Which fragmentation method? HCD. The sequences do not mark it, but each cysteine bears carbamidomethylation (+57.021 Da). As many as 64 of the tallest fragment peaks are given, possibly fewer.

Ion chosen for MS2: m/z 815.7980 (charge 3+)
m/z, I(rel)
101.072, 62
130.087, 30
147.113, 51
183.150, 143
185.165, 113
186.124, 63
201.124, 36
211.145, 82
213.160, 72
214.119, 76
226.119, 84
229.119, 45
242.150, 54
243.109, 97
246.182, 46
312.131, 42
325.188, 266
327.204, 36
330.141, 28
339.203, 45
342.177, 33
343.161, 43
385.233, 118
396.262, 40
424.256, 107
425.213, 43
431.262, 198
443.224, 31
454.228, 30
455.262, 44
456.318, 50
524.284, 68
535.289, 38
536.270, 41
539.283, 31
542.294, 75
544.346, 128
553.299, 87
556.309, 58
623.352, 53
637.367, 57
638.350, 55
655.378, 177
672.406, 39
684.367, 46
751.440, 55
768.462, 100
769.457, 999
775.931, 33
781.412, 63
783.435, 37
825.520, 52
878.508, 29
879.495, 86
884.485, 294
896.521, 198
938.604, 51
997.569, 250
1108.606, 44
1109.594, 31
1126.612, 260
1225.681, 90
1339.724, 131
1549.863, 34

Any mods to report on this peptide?
None to report.

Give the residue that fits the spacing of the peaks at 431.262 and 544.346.
The spacing comes out at 113.084. That corresponds to leucine or isoleucine (L/I), residue mass 113.084.

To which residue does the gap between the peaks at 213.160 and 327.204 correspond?
The gap comes to 114.044. The residue that fits is asparagine (N), residue mass 114.043.

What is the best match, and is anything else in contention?
IVNQSLLQPLNVEIDPQIGQVK
Probability correct: 99%

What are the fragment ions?
101.07 (immonium Q) | 130.09 (y1-NH3) | 147.11 (y1) | 183.15 (int(PL-CO)) | 185.17 (a2) | 186.12 (int(VN-CO)) | 201.12 (int(SL)) | 211.15 (int(PL)) | 213.16 (b2) | 214.12 (int(VN)) | 226.12 (int(QP)) | 229.12 (int(VE)) | 242.15 (int(LQ)) | 243.11 (int(NQ)) | 246.18 (y2) | 312.13 (int(NQS-H2O)) | 325.19 (int(PLN)) | 327.20 (b3) | 330.14 (int(NQS)) | 339.20 (int(LQP)) | 342.18 (int(VNQ)) | 343.16 (int(NVE)) | 385.23 (y7²⁺) | 424.26 (int(PLNV)) | 431.26 (y4) | 443.22 (int(NQSL)) | 454.23 (int(IDPQ)) | 455.26 (b4) | 524.28 (b5-H2O) | 542.29 (b5) | 544.35 (y5) | 553.30 (int(PLNVE)) | 623.35 (int(PQIGQV)) | 637.37 (b6-H2O) | 638.35 (b6-NH3) | 655.38 (b6) | 672.41 (y6) | 751.44 (b7-NH3) | 768.46 (b7) | 769.46 (y7) | 878.51 (b8-H2O) | 879.50 (b8-NH3) | 884.49 (y8) | 896.52 (b8) | 997.57 (y9) | 1108.61 (y10-H2O) | 1109.59 (y10-NH3) | 1126.61 (y10) | 1225.68 (y11) | 1339.72 (y12) | 1549.86 (y14)

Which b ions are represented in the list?
b2, b3, b4, b5, b6, b7 and b8.

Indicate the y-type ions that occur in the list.
y1, y2, y4, y5, y6, y7, y8, y9, y10, y11, y12 and y14.